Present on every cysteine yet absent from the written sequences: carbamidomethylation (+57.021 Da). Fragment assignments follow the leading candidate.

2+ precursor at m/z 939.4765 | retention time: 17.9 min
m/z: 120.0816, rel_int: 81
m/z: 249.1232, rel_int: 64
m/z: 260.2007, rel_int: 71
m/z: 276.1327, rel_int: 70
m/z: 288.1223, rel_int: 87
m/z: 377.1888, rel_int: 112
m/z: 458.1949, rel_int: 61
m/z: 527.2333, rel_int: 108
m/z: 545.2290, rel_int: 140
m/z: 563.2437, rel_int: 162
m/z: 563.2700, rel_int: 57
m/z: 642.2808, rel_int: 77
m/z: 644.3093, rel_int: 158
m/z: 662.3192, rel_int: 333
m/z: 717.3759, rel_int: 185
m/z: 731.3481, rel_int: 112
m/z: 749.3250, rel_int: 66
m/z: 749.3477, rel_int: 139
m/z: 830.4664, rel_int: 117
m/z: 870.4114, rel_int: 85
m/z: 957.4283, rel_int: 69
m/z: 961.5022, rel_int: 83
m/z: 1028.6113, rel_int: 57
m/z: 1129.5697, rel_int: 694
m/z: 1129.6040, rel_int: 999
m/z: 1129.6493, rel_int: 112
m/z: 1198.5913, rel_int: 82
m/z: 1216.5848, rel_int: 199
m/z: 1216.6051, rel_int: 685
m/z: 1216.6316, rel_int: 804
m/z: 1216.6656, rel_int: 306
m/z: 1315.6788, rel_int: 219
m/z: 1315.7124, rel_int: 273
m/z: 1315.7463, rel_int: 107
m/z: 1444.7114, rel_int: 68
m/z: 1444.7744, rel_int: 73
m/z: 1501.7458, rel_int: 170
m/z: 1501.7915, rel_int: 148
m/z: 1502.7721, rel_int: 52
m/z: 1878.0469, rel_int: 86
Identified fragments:
* 260.2007 = y2+
* 717.3759 = y6+
* 830.4664 = y7+
* 961.5022 = y8+
* 1129.6040 = y10+
* 1216.6316 = y11+
* 1315.6788 = y12+
* 1444.7114 = y13+
* 1501.7458 = y14+
* 276.1327 = b3+
* 377.1888 = b4+
* 563.2437 = b6+
* 662.3192 = b7+
* 749.3477 = b8+
* 1198.5913 = y11-H2O+
* 545.2290 = b6-H2O+
* 644.3093 = b7-H2O+
* 731.3481 = b8-H2O+
* 249.1232 = internal-FT
* 120.0816 = immonium F
Peptide: GAFTGEVSPAMLNDLDIK (prob. 99%)
Calculated monoisotopic mass: 1876.9241 Da | Matched intensity: 55% | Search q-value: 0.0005 | Residues whose order the peaks leave open: G1-F3, P9-A10, N13-D16, I17-K18

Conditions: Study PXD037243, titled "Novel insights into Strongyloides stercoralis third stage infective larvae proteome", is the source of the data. Sample organism: Strongyloides stercoralis. Sample details: material: infective third-stage larvae (iL3); time: 3 days agar plate culture; extract: RapiGest SF in TEAB lysate, tryptic digest. The proteins underwent trypsin digestion. Mass spectrometer: TripleTOF 5600.